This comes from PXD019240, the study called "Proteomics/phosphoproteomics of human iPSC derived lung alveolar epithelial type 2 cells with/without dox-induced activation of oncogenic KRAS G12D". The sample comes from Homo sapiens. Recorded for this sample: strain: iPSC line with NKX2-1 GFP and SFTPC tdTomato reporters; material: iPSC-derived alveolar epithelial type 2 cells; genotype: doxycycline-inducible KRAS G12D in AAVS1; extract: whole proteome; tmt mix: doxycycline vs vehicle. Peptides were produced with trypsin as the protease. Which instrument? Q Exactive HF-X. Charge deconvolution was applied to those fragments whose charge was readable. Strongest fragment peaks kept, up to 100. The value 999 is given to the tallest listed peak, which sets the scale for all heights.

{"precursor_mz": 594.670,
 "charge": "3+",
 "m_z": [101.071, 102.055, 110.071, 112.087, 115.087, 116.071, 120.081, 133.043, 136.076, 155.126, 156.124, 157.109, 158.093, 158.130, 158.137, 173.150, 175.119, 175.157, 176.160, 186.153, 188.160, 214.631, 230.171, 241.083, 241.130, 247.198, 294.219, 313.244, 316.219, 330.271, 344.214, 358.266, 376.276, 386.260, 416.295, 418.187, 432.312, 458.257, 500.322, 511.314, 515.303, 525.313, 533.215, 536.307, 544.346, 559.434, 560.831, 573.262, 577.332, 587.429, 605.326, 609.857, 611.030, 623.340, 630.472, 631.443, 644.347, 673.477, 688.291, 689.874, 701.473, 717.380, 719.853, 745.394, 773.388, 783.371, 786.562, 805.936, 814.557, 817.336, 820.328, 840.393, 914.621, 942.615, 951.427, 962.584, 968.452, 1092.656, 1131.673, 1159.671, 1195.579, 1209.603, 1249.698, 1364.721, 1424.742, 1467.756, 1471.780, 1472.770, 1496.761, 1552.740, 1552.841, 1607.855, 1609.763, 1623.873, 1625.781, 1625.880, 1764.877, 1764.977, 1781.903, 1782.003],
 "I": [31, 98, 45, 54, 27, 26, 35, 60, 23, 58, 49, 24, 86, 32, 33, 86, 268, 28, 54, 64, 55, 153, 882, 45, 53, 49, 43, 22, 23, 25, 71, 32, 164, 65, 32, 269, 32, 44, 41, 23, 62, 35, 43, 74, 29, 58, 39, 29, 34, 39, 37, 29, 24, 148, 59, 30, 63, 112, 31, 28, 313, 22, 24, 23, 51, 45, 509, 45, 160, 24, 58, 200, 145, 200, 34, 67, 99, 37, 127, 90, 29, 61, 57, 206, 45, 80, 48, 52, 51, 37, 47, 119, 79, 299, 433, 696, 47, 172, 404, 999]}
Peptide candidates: {"[+229.1629]-K[+229.1629]NIQGC[+57.0215]SC[+57.0215]K[+229.1629]": "99%"}
Modified residues: a TMT 6/10/11-plex tag on the N-terminus, a TMT 6/10/11-plex tag on K1, carbamidomethylation on C6, carbamidomethylation on C8 and a TMT 6/10/11-plex tag on K9
Molecular formula: C66[13C]12H135N18[15N]3O21S2
Calculated mass: 1780.9896 Da
Bonds covered: 8 of 8
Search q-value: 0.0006
Fragment matches: 101.071: imm Q; 133.043: imm C(cam); 230.171: intact tag; 294.219: b1^2; 358.266: y1-H2O; 376.276: y1; 500.322: b5^2; 536.307: y2; 559.434: a1; 587.429: b1; 605.326: y3-H2O; 623.340: y3; 673.477: a2; 701.473: b2; 783.371: y4; 786.562: a3; 814.557: b3; 840.393: y5; 914.621: a4; 942.615: b4; 951.427: y6-NH3; 968.452: y6; 1131.673: a6; 1159.671: b6; 1195.579: y8; 1782.003: p